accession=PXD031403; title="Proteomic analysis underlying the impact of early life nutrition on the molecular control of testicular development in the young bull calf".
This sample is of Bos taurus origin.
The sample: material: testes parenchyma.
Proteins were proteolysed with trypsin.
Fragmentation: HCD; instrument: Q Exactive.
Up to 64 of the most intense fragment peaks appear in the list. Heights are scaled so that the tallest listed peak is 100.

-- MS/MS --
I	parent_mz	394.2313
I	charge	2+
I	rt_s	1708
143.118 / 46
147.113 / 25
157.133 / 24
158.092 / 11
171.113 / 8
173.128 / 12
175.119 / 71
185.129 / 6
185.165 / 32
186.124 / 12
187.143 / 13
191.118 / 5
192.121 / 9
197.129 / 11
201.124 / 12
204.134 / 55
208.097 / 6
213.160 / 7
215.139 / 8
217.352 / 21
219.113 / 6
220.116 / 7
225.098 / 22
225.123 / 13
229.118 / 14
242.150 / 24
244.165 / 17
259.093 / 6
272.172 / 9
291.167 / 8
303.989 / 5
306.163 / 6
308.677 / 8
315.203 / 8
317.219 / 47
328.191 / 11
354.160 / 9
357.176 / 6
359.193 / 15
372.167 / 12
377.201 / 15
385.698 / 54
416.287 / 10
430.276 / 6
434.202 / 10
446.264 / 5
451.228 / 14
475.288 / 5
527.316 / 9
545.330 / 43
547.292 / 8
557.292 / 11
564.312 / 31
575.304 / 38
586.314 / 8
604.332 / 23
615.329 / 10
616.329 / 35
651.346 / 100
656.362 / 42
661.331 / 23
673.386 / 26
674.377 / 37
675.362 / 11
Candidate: IVEELGK
ID confidence: fair
Runners-up: IVEEGIK - speculative
The evidence is split between these peptides.
Ions assigned for the leading candidate: 204.134: y2, 317.219: y3, 656.362: y6-H2O, 575.304: y5, 674.377: y6, 185.165: a2, 147.113: y1, 186.124: y2-H2O, 557.292: y5-H2O, 213.160: b2, 446.264: y4